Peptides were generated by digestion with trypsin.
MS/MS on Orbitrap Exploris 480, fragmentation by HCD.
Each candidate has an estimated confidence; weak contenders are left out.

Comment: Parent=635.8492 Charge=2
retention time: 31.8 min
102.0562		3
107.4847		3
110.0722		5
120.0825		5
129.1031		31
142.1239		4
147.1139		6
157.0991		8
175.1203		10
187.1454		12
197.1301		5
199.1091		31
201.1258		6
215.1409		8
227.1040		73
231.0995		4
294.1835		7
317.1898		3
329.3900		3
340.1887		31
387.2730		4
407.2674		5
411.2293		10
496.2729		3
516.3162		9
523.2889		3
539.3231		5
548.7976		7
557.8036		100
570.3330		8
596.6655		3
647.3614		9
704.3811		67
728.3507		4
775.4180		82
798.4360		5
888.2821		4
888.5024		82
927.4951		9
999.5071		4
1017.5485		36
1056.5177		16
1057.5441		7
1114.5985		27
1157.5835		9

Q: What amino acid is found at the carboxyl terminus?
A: Arginine, R.

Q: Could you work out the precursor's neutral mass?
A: 1269.684 Da; that is (m/z − 1.00728) times 2.

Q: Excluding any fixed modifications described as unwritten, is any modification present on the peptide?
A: No, none to report.

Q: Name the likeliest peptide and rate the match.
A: GVPELAGMEVLR 99%

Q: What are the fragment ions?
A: y10 2+ = 557.8036; y8 = 888.5024; y7 = 775.4180; PE internal = 227.1040; y6 = 704.3811; y9 = 1017.5485; a2 = 129.1031; PEL internal = 340.1887; PE-CO internal = 199.1091; y10 = 1114.5985; y1 = 175.1203; PELA internal = 411.2293; y5 = 647.3614; y4 = 516.3162; b2 = 157.0991; y10-H2O 2+ = 548.7976; VP internal = 197.1301; y3 = 387.2730; immonium E = 102.0562

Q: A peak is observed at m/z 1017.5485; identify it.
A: m/z 1017.5485 is due to y9, that is, the last 9 residues (ELAGMEVLR), charge 1+.

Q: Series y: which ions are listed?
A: y1, y3, y4, y5, y6, y7, y8, y9 and y10.